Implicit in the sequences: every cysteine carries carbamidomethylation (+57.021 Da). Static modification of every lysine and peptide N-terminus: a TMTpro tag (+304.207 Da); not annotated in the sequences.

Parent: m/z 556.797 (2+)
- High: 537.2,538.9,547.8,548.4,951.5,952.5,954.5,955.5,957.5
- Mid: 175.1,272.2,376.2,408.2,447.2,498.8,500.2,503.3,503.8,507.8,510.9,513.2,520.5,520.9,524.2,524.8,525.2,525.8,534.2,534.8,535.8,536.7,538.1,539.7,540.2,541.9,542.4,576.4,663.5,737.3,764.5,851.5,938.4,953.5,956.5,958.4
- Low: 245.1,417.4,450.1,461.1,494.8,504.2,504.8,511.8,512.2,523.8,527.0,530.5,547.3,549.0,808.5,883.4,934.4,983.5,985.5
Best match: AAESTSSR 99%
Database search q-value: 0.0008; Protein: Cell division control protein 45 homolog (CDC45, O75419); Neutral mass: 1111.579 Da; Order not shown by the fragments: none
Annotation: 175.1 = y1 | 245.1 = y2-NH3 | 376.2 = b1 | 447.2 = b2 | 450.1 = y4 | 537.2 = y5 | 538.1 = y5 iso1 | 547.8 = prec-H2O^2+ | 576.4 = b3 | 663.5 = b4 | 737.3 = y7 | 764.5 = b5 | 851.5 = b6 | 938.4 = b7

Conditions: Sample from Homo sapiens. The sample: material: cultured cells; mixed conditions: mesothelioma patient-derived cell lines 7T, 8T, 13T and healthy primary control cells. Digestion enzyme: trypsin. Instrument used: Orbitrap Fusion Lumos. Fragmentation used: CID. Fragment m/z values are accurate only to about 0.5.